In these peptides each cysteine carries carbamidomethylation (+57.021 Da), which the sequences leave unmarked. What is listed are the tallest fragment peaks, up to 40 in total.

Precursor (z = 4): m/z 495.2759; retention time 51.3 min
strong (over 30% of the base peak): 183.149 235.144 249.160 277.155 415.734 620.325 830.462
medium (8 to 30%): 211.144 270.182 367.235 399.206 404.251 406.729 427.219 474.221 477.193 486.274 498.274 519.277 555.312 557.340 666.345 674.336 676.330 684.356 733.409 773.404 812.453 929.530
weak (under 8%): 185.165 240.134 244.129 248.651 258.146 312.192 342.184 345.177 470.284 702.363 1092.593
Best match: M[Oxidation]KPLMGVIYVPLTDKEK
Confidence: fair
Next best: MKPLM[Oxidation]GVIYVPLTDKEK (speculative)
The site of the modification is ambiguous.
Protein's organism: Homo sapiens
Neutral mass: 1977.074 Da
Peak identities, taking the likeliest candidate:
| m/z | ion |
|---|---|
| 183.149 | int(PL-CO) |
| 211.144 | int(PL) |
| 244.129 | int(DK) |
| 249.160 | int(IY-CO) |
| 258.146 | y2-H2O |
| 270.182 | int(GVI) |
| 277.155 | int(IY) |
| 312.192 | int(PLT) |
| 342.184 | int(PLM) |
| 345.177 | int(TDK) |
| 399.206 | int(PLMG) |
| 404.251 | y3 |
| 406.729 | y7-H2O^2+ |
| 415.734 | y7^2+ |
| 427.219 | int(PLTD) |
| 474.221 | int(TDKE) |
| 486.274 | b4 |
| 498.274 | y13^3+ |
| 519.277 | y4 |
| 555.312 | int(PLTDK) |
| 620.325 | y5 |
| 674.336 | b6 |
| 684.356 | int(PLTDKE) |
| 733.409 | y6 |
| 773.404 | b7 |
| 812.453 | y7-H2O |
| 830.462 | y7 |
| 929.530 | y8 |
| 1092.593 | y9 |

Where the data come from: Organism: Homo sapiens. Digestion protease: trypsin. Spectra were recorded on Q Exactive using HCD fragmentation.